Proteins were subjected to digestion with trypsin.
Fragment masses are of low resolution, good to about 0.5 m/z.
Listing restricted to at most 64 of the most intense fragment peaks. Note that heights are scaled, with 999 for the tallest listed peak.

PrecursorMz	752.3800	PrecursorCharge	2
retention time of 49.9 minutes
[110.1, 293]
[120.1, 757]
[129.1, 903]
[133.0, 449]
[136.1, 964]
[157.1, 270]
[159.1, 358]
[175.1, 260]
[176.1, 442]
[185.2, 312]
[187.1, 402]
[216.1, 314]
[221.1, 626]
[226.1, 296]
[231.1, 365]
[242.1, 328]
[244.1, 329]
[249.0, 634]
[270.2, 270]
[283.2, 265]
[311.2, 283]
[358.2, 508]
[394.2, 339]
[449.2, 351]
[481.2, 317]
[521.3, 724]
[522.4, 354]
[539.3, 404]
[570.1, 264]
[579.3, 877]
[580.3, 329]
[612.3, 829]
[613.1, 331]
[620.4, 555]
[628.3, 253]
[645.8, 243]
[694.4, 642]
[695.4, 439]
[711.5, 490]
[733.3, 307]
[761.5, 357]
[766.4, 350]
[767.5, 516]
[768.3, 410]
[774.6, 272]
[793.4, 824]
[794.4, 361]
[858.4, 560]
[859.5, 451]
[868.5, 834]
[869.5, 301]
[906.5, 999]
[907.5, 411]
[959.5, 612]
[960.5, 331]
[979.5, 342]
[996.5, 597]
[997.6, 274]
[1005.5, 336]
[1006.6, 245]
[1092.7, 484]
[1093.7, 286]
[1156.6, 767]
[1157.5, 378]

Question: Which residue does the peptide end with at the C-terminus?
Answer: K (lysine).

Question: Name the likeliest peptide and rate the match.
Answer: FTYSVLVDGC[Carbamidomethyl]SKK
Reliability: high

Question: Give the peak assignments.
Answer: 129.1 (y1-H2O), 136.1 (Y immonium), 221.1 (a2), 231.1 (b2-H2O), 249.0 (b2), 394.2 (b3-H2O), 481.2 (b4-H2O), 522.4 (y4), 579.3 (y5), 580.3 (y5 M+1), 628.3 (y11^2), 694.4 (y6), 711.5 (b6), 793.4 (y7), 794.4 (y7 M+1), 906.5 (y8), 907.5 (y8 M+1), 1005.5 (y9), 1006.6 (y9 M+1), 1092.7 (y10), 1093.7 (y10 M+1)